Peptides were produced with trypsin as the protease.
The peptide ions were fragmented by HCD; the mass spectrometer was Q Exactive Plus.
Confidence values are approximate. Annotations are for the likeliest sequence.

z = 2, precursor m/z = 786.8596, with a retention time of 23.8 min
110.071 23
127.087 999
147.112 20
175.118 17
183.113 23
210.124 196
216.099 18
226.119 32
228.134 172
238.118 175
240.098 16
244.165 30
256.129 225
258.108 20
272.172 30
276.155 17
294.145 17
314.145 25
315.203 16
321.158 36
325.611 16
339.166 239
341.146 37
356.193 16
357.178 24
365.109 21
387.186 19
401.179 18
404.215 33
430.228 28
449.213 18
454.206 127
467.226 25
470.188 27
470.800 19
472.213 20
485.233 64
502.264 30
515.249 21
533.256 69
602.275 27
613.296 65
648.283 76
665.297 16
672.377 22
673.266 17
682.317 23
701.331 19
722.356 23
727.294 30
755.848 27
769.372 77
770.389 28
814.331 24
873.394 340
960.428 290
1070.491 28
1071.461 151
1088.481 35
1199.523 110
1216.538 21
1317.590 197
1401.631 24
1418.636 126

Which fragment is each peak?
a1+ = 127.09, y1+ = 147.11, QS internal = 216.10, PQ internal = 226.12, a2+ = 228.13, b2-H2O+ = 238.12, EQ-H2O internal = 240.10, b2+ = 256.13, EQ internal = 258.11, y2+ = 276.16, b3-H2O+ = 339.17, PQD internal = 341.15, b3+ = 357.18, y3-NH3+ = 387.19, y3+ = 404.22, b4-H2O+ = 467.23, PQDE internal = 470.19, b4+ = 485.23, y4-H2O+ = 515.25, y4+ = 533.26, b5+ = 613.30, y5+ = 648.28, b6-H2O+ = 682.32, y7+ = 873.39, y8+ = 960.43, y9-NH3+ = 1071.46, y9+ = 1088.48, y10-NH3+ = 1199.52, y10+ = 1216.54, y11+ = 1317.59, y12+ = 1418.64

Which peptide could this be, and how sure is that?
1) [Carbamidomethyl]-PTTQQSPQDEQEK (highly likely, 85%)

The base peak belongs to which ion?
You are looking at a1+ at m/z 127.087, which corresponds to the first residue (P), charge 1+, minus CO.

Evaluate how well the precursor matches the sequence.
m/z calculated: 786.8604. Resulting error: -1.1 ppm.